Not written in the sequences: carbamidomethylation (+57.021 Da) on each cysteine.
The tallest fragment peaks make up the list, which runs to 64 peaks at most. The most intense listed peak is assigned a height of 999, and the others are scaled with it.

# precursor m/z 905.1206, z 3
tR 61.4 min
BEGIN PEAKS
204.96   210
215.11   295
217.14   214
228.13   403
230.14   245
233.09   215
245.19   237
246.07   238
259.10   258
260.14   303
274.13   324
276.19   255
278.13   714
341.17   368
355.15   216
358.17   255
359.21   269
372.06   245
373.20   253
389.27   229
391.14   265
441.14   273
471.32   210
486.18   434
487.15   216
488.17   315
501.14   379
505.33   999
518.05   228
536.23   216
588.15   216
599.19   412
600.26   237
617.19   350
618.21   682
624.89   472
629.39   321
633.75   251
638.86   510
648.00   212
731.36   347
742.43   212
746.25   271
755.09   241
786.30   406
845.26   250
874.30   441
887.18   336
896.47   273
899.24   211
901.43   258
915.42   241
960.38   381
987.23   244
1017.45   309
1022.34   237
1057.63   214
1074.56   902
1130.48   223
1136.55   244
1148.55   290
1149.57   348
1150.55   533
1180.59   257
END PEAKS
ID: KPFIICDFDGTITMNDNIINIMK
Conf.: very high, 99%
Precursor mass error: +2.7 ppm
Share of listed intensity explained: 39%
Source protein: 2-hydroxy-3-keto-5-methylthiopentenyl-1-phosphate phosphatase (mtnX, O31667)
Species: Bacillus subtilis
Order not shown by the fragments: K1-I4, C6-D7, F8-D9, G10-T11, I12-T13, M22-K23
What each peak is: y2+ at 278.13, b3-H2O+ at 355.15, b3+ or y3-H2O+ at 373.20, y3+ at 391.14, b4+ at 486.18, y4+ at 505.33, b5+ at 599.19, y5+ at 618.21, b11-H2O++ at 638.86, b11++ at 648.00, y6+ at 731.36, b13-NH3++ or b13-H2O++ at 746.25, b13++ at 755.09, y7+ at 845.26, b7+ at 874.30, p-H2O+++ at 899.24, y8+ at 960.38, y9+ at 1074.56, b9+ at 1136.55

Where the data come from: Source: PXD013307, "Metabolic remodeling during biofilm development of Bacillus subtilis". The sample analysed here came from Bacillus subtilis subsp. subtilis NCIB 3610 = ATCC 6051 = DSM 10. Sample details: strain: NCIB 3610; material: pellicle biofilm cells; time: 28 h. Proteins were digested with trypsin. Fragmentation was done with HCD. The fragment scans are low resolution (about ±0.5 m/z).